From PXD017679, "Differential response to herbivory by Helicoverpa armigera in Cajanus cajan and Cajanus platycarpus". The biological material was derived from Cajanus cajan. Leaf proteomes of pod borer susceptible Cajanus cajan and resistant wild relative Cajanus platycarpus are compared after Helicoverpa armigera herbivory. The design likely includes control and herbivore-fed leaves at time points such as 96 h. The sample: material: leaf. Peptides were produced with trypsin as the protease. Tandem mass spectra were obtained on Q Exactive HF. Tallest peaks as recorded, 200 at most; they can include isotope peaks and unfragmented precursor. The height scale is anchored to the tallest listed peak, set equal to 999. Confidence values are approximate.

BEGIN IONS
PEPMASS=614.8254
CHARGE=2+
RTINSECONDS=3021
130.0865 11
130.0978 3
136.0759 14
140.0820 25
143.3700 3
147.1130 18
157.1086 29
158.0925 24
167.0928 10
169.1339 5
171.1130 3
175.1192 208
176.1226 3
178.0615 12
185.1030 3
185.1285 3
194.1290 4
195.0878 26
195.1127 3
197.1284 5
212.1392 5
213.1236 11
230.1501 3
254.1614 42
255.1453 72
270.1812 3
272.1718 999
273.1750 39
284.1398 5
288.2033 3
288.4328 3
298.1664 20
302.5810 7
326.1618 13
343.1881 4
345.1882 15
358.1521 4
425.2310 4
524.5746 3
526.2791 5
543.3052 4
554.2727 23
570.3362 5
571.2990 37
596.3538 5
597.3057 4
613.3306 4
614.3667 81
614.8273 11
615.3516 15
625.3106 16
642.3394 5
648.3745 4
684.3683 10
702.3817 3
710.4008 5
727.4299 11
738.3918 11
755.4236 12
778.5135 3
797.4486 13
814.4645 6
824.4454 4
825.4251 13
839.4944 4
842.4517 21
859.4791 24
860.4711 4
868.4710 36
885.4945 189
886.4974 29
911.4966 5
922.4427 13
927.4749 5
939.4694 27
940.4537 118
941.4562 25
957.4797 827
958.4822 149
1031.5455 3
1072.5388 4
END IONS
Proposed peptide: RWVEALSDPR
Confidence: very strong
Mods: none | Calculated mass: 1227.6360 Da | Share of listed intensity explained: 80% | Bond coverage: 8 of 9 | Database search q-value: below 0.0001 | From protein: Catalase (KK1_030561, A0A151RZ96) | Species: Cajanus cajan | Precursor neutral mass: 1227.636 Da | Order not shown by the fragments: V3-E4
Peak annotations: y_1-H2O = 157.1086, y_1-NH3 = 158.0925, y_1 = 175.1192, y_1+i = 176.1226, int AL = 185.1285, y_2-H2O = 254.1614, y_2-NH3 = 255.1453, y_2 = 272.1718, y_2+i = 273.1750, b_2-NH3 = 326.1618, b_2 = 343.1881, b_3-NH3 = 425.2310, a_4 = 543.3052, b_4-NH3 = 554.2727, b_4 = 571.2990, p(2+) = 614.8273, b_5-NH3 = 625.3106, b_5 = 642.3394, a_6 = 727.4299, b_6-NH3 = 738.3918, b_6 = 755.4236, b_7-H2O = 824.4454, b_7-NH3 = 825.4251, b_7 = 842.4517, b_8-H2O = 939.4694, b_8-NH3 = 940.4537, b_8-NH3+i = 941.4562, b_8 = 957.4797, b_8+i = 958.4822, y_9 = 1072.5388
Likely interfering peptide: LRVEDALNATK (2+, m/z 615.35): y_1 = 147.1130, b_5 = 613.3306, b_6 = 684.3683, b_7 = 797.4486, b_8 = 911.4966